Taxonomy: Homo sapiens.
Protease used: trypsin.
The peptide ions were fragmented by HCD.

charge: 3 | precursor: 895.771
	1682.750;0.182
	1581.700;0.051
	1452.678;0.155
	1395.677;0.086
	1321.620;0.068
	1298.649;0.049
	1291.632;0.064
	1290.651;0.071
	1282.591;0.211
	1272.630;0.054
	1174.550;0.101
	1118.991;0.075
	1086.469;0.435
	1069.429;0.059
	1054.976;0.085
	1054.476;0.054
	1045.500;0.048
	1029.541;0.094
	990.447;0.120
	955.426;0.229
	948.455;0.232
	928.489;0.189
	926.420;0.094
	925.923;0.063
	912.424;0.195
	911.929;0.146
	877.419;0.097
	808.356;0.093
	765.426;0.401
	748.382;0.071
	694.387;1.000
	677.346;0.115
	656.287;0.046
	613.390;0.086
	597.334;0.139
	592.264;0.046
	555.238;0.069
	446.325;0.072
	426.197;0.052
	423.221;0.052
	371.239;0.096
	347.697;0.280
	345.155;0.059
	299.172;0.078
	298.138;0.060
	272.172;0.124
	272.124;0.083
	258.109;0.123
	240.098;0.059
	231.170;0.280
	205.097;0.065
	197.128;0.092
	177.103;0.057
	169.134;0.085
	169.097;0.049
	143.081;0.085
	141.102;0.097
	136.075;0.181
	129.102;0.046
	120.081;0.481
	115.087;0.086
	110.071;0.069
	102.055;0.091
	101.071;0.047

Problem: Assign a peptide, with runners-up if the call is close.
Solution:
#1 (+43.01)-VELNDGHFMPVLGFGTYAPPEVPR (90%)

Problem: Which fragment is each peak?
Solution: 102.055 is E immonium; 110.071 is H immonium; 115.087 is a1; 120.081 is F immonium; 136.075 is Y immonium; 141.102 is int(AP-CO); 143.081 is b1; 169.097 is int(AP); 169.134 is int(PV-CO); 177.103 is int(GF-CO); 197.128 is int(PV); 205.097 is int(GF); 272.124 is b2; 272.172 is y2; 299.172 is y5^2; 347.697 is y6^2; 371.239 is y3; 423.221 is int(PPEV); 592.264 is b10^2; 597.334 is y5; 694.387 is y6; 765.426 is y7; 808.356 is b7; 928.489 is y8; 955.426 is b8; 1029.541 is y9; 1069.429 is b9-NH3; 1086.469 is b9; 1272.630 is y12-H2O; 1282.591 is b11; 1290.651 is y12; 1395.677 is b12; 1452.678 is b13

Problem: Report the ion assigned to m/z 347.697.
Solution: The m/z 347.697 peak is y6^2, meaning the last 6 residues (PPEVPR), charge 2+.

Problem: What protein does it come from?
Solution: Aldo-keto reductase family 1 member C4 (AKR1C4, P17516), residues 8 to 31.